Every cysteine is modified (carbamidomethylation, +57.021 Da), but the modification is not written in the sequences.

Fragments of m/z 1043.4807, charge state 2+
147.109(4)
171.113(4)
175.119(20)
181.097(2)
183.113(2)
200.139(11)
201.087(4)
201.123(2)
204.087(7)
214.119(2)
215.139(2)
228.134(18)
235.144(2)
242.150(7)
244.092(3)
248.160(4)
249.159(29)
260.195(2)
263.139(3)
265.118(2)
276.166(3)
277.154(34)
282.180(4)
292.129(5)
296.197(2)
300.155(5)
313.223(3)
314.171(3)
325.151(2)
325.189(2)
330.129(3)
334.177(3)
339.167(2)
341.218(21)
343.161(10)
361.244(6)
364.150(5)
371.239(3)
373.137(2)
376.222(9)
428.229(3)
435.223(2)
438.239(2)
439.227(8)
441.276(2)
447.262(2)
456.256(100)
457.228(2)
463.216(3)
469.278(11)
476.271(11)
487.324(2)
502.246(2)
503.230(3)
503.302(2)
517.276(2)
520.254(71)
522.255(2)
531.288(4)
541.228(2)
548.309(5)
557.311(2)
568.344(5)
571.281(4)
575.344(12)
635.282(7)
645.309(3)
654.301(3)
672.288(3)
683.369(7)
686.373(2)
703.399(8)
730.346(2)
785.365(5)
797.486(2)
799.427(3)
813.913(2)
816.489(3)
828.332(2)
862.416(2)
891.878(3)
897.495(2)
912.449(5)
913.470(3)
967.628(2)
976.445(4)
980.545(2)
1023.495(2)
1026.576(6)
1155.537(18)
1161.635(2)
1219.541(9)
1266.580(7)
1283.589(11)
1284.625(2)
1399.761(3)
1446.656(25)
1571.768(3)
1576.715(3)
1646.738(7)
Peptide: LYVAEYQNENNLDPM[Oxidation]TR (confidence 99%)
Modified residues: oxidation on M15 | Elemental formula: C89H136N24O32S | Calculated monoisotopic mass: 2084.9473 Da | Precursor error: -0.2 ppm | Share of listed intensity explained: 57% | Cleavages seen: 10 of 16 | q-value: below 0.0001 | From protein: RNA helicase (A0A3Q0KVF3) | Taxon: Schistosoma mansoni | Neutral mass: 2084.947 Da | Order not shown by the fragments: L1-Y2, E5-Q7, N8-E9, N11-L12, P14-M15
Peak identities: 175.119 y1, 276.166 y2, 520.254 y4, 635.282 y5, 862.416 y7, 976.445 y8, 1219.541 y10, 277.154 b2, 376.222 b3, 447.262 b4, 456.256 y4-CH4SO, 502.246 y4-H2O, 503.230 y4-NH3, 571.281 y5-CH4SO, 730.346 y6-H2O, 912.449 y8-CH4SO, 1155.537 y10-CH4SO, 1283.589 y11-CH4SO, 1446.656 y12-CH4SO, 1646.738 b14-NH3, 249.159 a2, 300.155 internal VAE, 334.177 internal YVA, 343.161 internal NLD, 364.150 internal AEY, 463.216 internal YVAE

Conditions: Species sampled: Schistosoma mansoni. The digesting enzyme was trypsin.